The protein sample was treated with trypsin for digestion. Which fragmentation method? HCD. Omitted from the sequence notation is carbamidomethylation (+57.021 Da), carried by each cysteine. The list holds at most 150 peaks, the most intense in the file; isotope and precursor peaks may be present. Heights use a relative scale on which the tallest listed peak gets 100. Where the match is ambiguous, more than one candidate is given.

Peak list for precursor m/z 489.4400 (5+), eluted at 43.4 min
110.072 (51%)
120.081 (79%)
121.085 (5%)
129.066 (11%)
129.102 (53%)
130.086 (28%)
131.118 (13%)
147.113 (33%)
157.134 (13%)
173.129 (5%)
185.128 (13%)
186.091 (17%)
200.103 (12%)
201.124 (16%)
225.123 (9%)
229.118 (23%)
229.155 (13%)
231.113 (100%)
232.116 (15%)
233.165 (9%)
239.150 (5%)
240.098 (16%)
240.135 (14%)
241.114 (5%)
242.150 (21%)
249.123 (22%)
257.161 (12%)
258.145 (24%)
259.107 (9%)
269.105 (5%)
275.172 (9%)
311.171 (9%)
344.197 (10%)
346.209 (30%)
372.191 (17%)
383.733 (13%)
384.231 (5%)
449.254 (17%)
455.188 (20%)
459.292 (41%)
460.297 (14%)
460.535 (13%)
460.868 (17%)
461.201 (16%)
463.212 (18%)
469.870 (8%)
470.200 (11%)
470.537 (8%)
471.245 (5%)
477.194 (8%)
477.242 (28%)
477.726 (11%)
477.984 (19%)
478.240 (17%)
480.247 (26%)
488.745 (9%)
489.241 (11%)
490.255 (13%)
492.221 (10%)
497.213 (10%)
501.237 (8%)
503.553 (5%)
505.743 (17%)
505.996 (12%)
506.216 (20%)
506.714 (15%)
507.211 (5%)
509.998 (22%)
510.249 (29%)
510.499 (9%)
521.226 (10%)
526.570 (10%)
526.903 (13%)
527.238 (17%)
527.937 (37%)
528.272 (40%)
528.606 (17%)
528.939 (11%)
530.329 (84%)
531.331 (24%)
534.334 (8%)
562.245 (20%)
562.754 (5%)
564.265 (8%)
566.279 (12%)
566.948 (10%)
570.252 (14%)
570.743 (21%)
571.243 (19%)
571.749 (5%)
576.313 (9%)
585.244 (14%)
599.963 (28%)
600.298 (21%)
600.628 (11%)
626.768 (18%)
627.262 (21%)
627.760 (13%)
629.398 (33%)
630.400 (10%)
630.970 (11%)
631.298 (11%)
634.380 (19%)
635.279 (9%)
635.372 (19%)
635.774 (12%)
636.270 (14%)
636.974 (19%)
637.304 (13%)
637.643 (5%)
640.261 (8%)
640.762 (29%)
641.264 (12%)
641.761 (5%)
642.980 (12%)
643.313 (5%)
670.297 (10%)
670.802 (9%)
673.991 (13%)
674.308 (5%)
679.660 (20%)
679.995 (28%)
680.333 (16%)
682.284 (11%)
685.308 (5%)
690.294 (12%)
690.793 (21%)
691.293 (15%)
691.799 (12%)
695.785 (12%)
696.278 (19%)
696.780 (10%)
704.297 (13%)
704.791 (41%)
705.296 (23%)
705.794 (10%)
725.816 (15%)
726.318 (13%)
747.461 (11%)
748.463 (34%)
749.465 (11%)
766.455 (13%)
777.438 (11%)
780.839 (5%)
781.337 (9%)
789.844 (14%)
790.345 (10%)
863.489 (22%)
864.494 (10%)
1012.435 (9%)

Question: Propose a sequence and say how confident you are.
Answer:
  EFLQQTDDRFHEMHVALAQK	90%

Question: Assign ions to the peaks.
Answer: 147.113 y1, 275.172 y2, 346.209 y3, 459.292 y4, 530.329 y5, 629.398 y6, 766.455 y7, 383.733 y7 2+, 449.254 y8 2+, 527.937 y13 3+, 566.279 y14 3+, 599.963 y15 3+, 129.102 y1-H2O, 130.086 y1-NH3, 257.161 y2-H2O, 258.145 y2-NH3, 259.107 b2-H2O, 372.191 b3-H2O, 501.237 b4-NH3, 249.123 a2, 110.072 Imm-H, 120.081 Imm-F, 121.085 Imm-F 13C, 460.297 y4 13C, 528.272 y13 3+ 13C, 528.606 y13 3+ 13C2, 528.939 y13 3+ 13C3, 531.331 y5 13C, 600.298 y15 3+ 13C, 600.628 y15 3+ 13C2, 630.400 y6 13C

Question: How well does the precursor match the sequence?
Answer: The error is -4.7 ppm relative to the theoretical m/z of 489.4423.

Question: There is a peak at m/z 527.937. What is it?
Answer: What appears at m/z 527.937 is y13 3+, namely the last 13 residues (DRFHEMHVALAQK), charge 3+.